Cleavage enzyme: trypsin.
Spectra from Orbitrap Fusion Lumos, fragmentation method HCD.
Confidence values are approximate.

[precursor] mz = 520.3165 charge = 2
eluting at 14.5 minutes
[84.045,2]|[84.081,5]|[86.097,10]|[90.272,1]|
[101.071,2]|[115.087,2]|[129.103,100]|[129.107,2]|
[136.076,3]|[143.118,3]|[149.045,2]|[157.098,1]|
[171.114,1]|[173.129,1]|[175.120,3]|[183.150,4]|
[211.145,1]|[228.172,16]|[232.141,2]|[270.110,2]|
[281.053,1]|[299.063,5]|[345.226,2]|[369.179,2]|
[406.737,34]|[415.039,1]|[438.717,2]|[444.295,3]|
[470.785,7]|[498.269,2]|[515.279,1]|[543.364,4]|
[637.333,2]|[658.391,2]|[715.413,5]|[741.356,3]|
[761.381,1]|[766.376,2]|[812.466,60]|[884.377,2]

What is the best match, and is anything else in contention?
* VKPGDVVAVR [almost certain, 99%]

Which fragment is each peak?
812.466: y8
406.737: y8++
228.172: b2
470.785: y9++
84.081: imm. K-NH3
715.413: y7
543.364: y5
175.120: y1
143.118: int(VA-CO)
444.295: y4
658.391: y6
270.110: int(PGD)
345.226: y3
369.179: int(PGDV)
211.145: b2-NH3
171.114: int(VA)

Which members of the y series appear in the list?
y1, y3, y4, y5, y6, y7, y8 and y9.

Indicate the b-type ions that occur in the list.
b2.

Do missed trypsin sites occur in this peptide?
Missed sites: 0.